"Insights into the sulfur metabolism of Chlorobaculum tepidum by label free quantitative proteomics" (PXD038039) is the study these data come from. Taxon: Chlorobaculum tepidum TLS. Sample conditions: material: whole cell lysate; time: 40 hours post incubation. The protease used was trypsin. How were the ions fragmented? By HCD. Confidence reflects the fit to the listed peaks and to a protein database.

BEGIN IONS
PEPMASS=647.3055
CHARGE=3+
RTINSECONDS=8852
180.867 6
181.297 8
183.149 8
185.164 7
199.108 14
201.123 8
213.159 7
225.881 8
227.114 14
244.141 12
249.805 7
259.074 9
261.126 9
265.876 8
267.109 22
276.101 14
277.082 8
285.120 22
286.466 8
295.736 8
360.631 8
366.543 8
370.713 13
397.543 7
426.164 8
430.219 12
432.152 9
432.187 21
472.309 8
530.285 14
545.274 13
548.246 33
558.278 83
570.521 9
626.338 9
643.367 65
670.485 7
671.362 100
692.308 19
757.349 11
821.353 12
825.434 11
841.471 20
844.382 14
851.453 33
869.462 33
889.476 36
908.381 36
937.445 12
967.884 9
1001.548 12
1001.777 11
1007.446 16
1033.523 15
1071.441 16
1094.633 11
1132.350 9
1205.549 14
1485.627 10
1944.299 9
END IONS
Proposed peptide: SRWQLPTYSEM(ox)LFEH (99%)
Monoisotopic mass: 1938.8934 Da
Error: +0.6 ppm
Cleavages seen: 11 of 14
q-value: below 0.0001
Observed mass: 1938.895 Da
Order taken from the database: S1-R2, P6-T7, E14-H15
Peak annotations: 285.120 is y2, 432.187 is y3, 545.274 is y4, 692.308 is y5, 821.353 is y6, 908.381 is y7, 1071.441 is y8, 244.141 is b2, 430.219 is b3, 558.278 is b4, 671.362 is b5, 869.462 is b7, 267.109 is y2-H2O, 757.349 is y6-CH4SO, 844.382 is y7-CH4SO, 1007.446 is y8-CH4SO, 1205.549 is y10-CH4SO, 227.114 is b2-NH3, 851.453 is b7-H2O, 530.285 is a4, 643.367 is a5, 841.471 is a7, 199.108 is internal PT, 261.126 is internal M(ox)L